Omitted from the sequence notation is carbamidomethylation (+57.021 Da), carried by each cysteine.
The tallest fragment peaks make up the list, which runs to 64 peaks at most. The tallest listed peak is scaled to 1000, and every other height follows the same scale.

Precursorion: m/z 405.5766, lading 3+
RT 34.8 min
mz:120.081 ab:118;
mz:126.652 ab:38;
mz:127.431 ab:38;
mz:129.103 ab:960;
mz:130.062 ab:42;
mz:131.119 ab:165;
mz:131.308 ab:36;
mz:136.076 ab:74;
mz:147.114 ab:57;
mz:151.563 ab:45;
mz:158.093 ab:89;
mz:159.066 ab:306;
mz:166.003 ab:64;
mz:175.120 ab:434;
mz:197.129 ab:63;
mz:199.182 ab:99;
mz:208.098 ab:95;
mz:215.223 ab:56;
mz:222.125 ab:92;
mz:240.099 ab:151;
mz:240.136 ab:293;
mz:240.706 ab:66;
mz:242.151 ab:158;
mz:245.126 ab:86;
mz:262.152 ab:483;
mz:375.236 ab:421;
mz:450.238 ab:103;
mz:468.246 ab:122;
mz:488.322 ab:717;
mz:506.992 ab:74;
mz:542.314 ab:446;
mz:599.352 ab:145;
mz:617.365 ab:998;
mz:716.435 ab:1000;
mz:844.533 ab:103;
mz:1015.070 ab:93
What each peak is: 175.120 y1, 262.152 y2, 375.236 y3, 488.322 y4, 617.365 y5, 716.435 y6, 844.533 y7, 242.151 b2, 158.093 y1-NH3, 245.126 y2-NH3, 599.352 y5-H2O, 542.314 y9-H2O(2+)
Peptide candidates:
1) LQEKVELLSR [0.99]
Calculated monoisotopic mass: 1213.7030 Da
Mass error: +4.1 ppm
Matched intensity: 61%
Backbone bonds with an ion: 8 of 9
Protein match: E3 ubiquitin-protein ligase BRE1A (RNF20, Q5VTR2)
Protein positions: 195-204
Protein's organism: Homo sapiens
Measured neutral mass: 1213.708 Da

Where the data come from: organism=Homo sapiens. The proteins had been digested by trypsin. Dissociation method: HCD.